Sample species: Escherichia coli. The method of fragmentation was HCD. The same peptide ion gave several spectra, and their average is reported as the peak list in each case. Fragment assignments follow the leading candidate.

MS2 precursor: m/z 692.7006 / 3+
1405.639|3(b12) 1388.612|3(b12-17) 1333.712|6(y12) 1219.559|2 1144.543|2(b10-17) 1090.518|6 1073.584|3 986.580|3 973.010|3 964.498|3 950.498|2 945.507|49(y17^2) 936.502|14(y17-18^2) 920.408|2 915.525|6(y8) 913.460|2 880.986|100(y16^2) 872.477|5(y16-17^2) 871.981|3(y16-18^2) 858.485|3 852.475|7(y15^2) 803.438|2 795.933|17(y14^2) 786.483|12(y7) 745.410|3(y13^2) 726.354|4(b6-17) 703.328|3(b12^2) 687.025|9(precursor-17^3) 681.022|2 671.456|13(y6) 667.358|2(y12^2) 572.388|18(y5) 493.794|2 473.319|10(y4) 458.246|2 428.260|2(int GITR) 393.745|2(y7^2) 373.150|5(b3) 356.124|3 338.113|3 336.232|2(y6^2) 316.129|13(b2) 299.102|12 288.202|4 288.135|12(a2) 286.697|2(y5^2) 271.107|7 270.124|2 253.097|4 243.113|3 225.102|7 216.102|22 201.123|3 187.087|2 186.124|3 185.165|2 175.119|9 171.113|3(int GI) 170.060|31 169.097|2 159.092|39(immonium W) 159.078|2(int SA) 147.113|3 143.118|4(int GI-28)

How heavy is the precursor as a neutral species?
2075.080 Da, from (m/z − 1.00728) × 3.

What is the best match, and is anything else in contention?
WEGITRPYSAEDVVKLRG
Estimated confidence: 99%
Other contenders: -

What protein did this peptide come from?
Isocitrate lyase (aceA, P0A9G6), residues 20 to 37.

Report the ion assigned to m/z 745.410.
Peak m/z 745.410 -> y13^2: the last 13 residues (RPYSAEDVVKLRG), charge 2+.

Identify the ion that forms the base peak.
Assignment for m/z 880.986: y16^2, i.e. the last 16 residues (GITRPYSAEDVVKLRG), charge 2+.

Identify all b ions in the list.
b2, b3 and b12.